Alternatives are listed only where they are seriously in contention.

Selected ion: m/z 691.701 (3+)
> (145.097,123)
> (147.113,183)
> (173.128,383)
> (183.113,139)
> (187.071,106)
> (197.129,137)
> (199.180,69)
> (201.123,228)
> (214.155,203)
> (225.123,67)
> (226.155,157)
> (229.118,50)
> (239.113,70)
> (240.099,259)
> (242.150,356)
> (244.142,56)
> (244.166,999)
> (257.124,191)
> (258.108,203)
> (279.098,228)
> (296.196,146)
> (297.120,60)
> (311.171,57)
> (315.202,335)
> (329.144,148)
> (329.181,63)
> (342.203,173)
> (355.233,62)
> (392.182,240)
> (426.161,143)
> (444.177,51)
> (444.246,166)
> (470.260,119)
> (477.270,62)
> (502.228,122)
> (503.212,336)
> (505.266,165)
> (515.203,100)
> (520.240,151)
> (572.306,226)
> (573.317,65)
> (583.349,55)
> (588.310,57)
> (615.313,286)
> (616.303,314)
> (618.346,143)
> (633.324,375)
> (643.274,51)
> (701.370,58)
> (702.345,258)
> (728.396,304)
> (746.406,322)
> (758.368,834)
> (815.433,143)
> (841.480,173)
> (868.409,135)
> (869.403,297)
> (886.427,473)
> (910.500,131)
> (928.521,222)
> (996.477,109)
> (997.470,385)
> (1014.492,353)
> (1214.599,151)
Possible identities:
#1 QLYDLLLSIQQGEQEAPK (0.99)
Modified residues: none | Calculated monoisotopic mass: 2072.0790 Da | Intensity explained: 81% | Bonds covered: 13 of 17 | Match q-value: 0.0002 | Source protein: Branched-chain-amino-acid aminotransferase (ilvE, Q9ZJF1) | Position in protein: 316-333 | Taxon: Helicobacter pylori | Observed mass: 2072.081 Da | Residues the ladder does not order: Q1-L2, Y3-D4, S8-I9, G12-E13
Peak annotations:
ion	m/z
y1	147.113
int. LS-CO	173.128
int. LS-H2O	183.113
int. GE	187.071
int. LS	201.123
a2	214.155
b2-NH3	225.123
y2-H2O	226.155
int. DL	229.118
int. EQ-H2O	240.099
b2	242.150
y2	244.166
int. QQ	257.124
int. EQ	258.108
int. YD	279.098
int. SIQ-H2O	311.171
y3	315.202
int. QEA	329.144
int. SIQ	329.181
int. DLL	342.203
int. LYD	392.182
int. GEQE	444.177
y4	444.246
b4-H2O	502.228
b4-NH3	503.212
int. LYDL	505.266
b4	520.240
y5	572.306
y5 isotope	573.317
b5-H2O	615.313
b5-NH3	616.303
b5	633.324
b6-H2O	728.396
b6	746.406
y7	758.368
b7-H2O	841.480
y8-H2O	868.409
y8-NH3	869.403
y8	886.427
b8-H2O	928.521
y9-H2O	996.477
y9	1014.492
y11	1214.599

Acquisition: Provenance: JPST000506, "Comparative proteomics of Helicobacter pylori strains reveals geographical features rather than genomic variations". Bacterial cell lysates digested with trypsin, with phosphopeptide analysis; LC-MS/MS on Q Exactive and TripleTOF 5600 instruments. The digesting enzyme was trypsin.